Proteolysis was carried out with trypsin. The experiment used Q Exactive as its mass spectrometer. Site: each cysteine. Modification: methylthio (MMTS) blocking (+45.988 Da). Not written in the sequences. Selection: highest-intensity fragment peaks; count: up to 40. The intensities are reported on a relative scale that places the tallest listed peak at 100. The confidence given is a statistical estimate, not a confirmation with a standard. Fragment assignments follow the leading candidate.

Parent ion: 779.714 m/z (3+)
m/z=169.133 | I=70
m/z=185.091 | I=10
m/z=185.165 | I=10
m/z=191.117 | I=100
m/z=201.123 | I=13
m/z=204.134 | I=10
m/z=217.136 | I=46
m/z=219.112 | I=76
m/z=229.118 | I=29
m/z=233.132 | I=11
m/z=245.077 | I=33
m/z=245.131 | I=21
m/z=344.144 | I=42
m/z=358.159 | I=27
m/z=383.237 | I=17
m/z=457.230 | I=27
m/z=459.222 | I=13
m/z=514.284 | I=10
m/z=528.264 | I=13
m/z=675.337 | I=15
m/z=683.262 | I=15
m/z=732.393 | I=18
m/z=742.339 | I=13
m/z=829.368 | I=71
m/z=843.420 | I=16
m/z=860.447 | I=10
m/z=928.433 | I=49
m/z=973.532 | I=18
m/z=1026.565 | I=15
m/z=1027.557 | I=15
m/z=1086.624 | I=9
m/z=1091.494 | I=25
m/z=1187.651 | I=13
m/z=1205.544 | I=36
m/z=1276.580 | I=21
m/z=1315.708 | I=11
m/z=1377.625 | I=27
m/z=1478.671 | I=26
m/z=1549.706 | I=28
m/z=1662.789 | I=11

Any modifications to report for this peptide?
Nope.

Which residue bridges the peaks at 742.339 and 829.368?
The gap equals 87.029 and corresponds to serine (S), which has a residue mass of 87.032.

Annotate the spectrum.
[(191.117, "a2"), (219.112, "b2"), (829.368, "y7"), (928.433, "y8"), (344.144, "DEV internal"), (1205.544, "y10"), (245.077, "DE internal"), (229.118, "ID internal"), (1549.706, "y14"), (457.230, "IDEV internal"), (358.159, "IDE internal"), (1377.625, "y12"), (1478.671, "y13"), (1091.494, "y9"), (1276.580, "y11"), (383.237, "y3"), (675.337, "b6"), (201.123, "ID-28 internal"), (742.339, "y6"), (1662.789, "y15")]

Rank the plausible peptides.
AFIDEVIATTANYVSDEDHVK
Match confidence: 99%